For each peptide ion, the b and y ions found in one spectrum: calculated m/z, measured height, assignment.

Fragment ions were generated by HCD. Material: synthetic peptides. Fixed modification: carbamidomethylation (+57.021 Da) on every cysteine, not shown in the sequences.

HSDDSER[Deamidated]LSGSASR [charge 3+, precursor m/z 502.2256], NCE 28
175.119	4	y1+
225.098	3	b2+
262.151	3	y2+
282.640	3	y6++
333.188	5	y3+
339.182	4	y7++
414.660	3	b7++
420.220	12	y4+
455.152	7	b4+
477.242	50	y5+
542.184	8	b5+
564.274	100	y6+
671.227	37	b6+
677.358	34	y7+
828.312	12	b7+

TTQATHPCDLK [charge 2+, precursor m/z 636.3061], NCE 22
147.113	16	y1+
203.103	11	b2+
260.197	100	y2+
331.161	3	b3+
375.224	4	y3+
402.198	14	b4+
503.246	9	b5+
535.254	58	y4+
585.782	18	y10++
632.307	69	y5+
640.305	39	b6+
769.366	28	y6+
870.414	26	y7+
897.388	3	b8+
941.451	32	y8+
1012.415	100	b9+
1069.510	12	y9+
1125.499	17	b10+

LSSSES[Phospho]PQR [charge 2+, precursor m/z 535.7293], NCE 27
175.119	10	y1+
201.123	47	b2+
288.155	2	b3+
392.155	4	y6++
400.230	21	y3+
435.671	21	y7++
479.187	10	y8++
567.229	15	y4+
696.271	11	y5+
783.303	32	y6+
870.335	100	y7+
896.340	3	b8+
957.367	59	y8+

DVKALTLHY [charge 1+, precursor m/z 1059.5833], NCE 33
182.081	1	y1+
215.103	4	b2+
319.140	100	y2+
343.198	10	b3+
414.235	40	b4+
432.224	26	y3+
533.272	35	y4+
628.366	28	b6+
646.356	20	y5+
717.393	18	y6+
741.451	23	b7+
845.488	9	y7+
878.509	45	b8+
944.556	9	y8+

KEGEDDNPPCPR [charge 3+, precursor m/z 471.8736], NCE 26
175.119	1	y1+
258.145	1	b2+
265.131	6	y4++
272.172	5	y2+
313.658	73	y5++
394.656	2	b7++
432.202	7	y3+
444.209	3	b4+
529.255	100	y4+
559.236	8	b5+
626.308	34	y5+
674.263	21	b6+
788.306	40	b7+